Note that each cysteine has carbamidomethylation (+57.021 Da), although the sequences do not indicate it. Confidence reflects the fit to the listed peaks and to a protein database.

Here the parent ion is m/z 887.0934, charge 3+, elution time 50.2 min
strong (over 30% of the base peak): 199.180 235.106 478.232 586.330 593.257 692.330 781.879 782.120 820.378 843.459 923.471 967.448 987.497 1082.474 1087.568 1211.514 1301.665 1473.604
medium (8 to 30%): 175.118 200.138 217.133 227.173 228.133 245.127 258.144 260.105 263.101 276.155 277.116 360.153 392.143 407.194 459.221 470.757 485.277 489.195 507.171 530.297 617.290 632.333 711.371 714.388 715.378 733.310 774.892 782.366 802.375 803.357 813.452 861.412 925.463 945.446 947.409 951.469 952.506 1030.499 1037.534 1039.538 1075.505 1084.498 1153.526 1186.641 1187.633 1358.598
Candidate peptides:
1) LLKPFDEPFVDFEDFQVDAMEK (confidence 99%)
Molecular formula: C124H179N25O38S
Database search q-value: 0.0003
Order not shown by the fragments: K3-E7, E21-K22
Assigned peaks: y2 (276.155) | y3 (407.194) | y4 (478.232) | y5 (593.257) | y6 (692.330) | y7 (820.378) | y8 (967.448) | y9 (1082.474) | y10 (1211.514) | y11 (1358.598) | y12 (1473.604) | b2 (227.173) | b7 (843.459) | b8++ (470.757) | b9 (1087.568) | b10 (1186.641) | b11 (1301.665) | y2-H2O (258.144) | y7-H2O (802.375) | y7-NH3 (803.357) | b8-NH3 (923.471) | a2 (199.180) | QV-CO internal (200.138) | PF-CO internal (217.133) | QV internal (228.133) | FD-CO internal (235.106) | PF internal (245.127) | FD internal (263.101) | FE internal (277.116) | PFD internal (360.153) | FDE internal (392.143) | PFVD internal (459.221) | PFDE internal (489.195) | DFED internal (507.171) | PFDEPF internal (733.310)

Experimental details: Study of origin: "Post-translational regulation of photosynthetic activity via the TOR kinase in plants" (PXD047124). Sampled organism(s): Nicotiana benthamiana. Recorded for this sample: material: leaf; treatment: vehicle (DMSO). Peptides were produced with trypsin as the protease. Instrument used: Q Exactive. Fragmentation used: HCD.